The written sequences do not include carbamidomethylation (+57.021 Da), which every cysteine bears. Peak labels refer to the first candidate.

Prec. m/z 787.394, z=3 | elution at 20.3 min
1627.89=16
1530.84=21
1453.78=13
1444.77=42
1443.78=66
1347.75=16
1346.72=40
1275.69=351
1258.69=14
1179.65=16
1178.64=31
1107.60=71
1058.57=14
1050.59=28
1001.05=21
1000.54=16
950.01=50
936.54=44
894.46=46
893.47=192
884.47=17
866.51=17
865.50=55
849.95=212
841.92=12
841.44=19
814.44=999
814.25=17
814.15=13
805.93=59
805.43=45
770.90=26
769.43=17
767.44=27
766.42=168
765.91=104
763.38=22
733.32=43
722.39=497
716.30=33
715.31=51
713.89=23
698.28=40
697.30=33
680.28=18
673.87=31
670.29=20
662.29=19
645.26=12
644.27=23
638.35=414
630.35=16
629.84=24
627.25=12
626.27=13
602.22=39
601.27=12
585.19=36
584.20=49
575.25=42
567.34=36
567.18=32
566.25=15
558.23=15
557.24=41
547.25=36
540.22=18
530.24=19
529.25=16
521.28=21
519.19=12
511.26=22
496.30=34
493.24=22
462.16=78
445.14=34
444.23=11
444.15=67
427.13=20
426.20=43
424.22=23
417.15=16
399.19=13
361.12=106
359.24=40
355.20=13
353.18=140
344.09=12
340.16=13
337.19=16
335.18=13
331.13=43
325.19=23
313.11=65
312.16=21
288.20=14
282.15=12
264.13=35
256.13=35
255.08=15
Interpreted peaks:
  256.13 internal-SAP
  264.13 internal-PSP-18
  282.15 internal-PSP
  288.20 y2
  313.11 internal-NDT-18
  331.13 internal-NDT
  337.19 internal-PAPA
  340.16 internal-PAGN
  344.09 b3-17
  353.18 internal-APSP
  359.24 y3
  361.12 b3
  444.15 b4-18
  445.14 b4-17
  462.16 b4
  496.30 y4
  521.28 internal-PSPAPA
  547.25 a5
  557.24 b5-18
  558.23 b5-17
  567.34 y5
  575.25 b5
  629.84 y13-17^2+
  638.35 y13^2+
  644.27 b6-18
  645.26 b6-17
  673.87 y14^2+
  713.89 y15-17^2+
  715.31 b7-18
  716.30 b7-17
  722.39 y15^2+
  733.32 b7
  765.91 y16^2+
  766.42 y7
  805.43 y17-18^2+
  805.93 y17-17^2+
  814.44 y17^2+
  841.44 y18-17^2+
  849.95 y18^2+
  865.50 y8
  884.47 y19-18^2+
  893.47 y19^2+
  936.54 y9
  950.01 y20^2+
  1000.54 y21^2+
  1001.05 y21^2+ 13C
  1050.59 y10
  1107.60 y11
  1178.64 y12
  1275.69 y13
  1346.72 y14
  1443.78 y15
Candidate peptides: {"MNDTLSAPSPAPAGNAVQAAHAIR": 0.99}
Modified residues: none
Formula: C99H162N32O33S
Share of listed intensity explained: 82%
Backbone bonds with an ion: 19 of 23
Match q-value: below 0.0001
Observed mass: 2359.160 Da

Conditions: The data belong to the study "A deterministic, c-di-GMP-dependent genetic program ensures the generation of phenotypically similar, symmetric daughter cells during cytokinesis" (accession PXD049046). The sample was taken from Myxococcus xanthus. Sample details: material: cells; treatment: biotin 100 µM and cephalexin 35 µg/ml; time: 4 h; medium: 1% CTT liquid medium; extract: streptavidin enrichment of biotinylated proteins, on-bead tryptic digest. The protease used was trypsin. Spectra from Orbitrap Exploris 480, fragmentation method HCD.